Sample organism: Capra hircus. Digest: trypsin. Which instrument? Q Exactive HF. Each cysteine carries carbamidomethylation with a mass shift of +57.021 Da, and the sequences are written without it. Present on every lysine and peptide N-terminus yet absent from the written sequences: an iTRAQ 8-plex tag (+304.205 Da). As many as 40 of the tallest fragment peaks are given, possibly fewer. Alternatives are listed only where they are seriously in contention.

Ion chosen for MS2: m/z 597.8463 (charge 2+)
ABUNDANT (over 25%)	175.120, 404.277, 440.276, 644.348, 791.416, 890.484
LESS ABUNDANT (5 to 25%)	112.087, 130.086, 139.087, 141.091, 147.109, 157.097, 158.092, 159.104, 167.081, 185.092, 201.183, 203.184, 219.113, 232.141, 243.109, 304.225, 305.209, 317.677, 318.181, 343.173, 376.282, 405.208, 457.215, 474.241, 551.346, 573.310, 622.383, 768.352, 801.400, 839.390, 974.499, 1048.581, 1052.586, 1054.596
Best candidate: VFAVNQGR - 99%
Chemical formula: C46[13C]7H87N16[15N]O14 | Theoretical neutral mass: 1193.6824 Da | Precursor mass error: -3.6 ppm | Intensity explained: 43% | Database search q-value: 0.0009 | Source protein: Fibronectin (FN1, A0A8C2PDG4) | Protein positions: 1019-1026 | Taxon: Capra hircus | Residues whose order the peaks leave open: N5-Q6
Peak labels: {"112.087": "R-NH3 immonium", "158.092": "y1-NH3", "175.120": "y1", "232.141": "y2", "318.181": "int FAV", "343.173": "y3-NH3", "376.282": "a1", "404.277": "b1", "457.215": "y4-NH3", "474.241": "y4", "551.346": "b2", "573.310": "y5", "622.383": "b3", "644.348": "y6", "791.416": "y7"}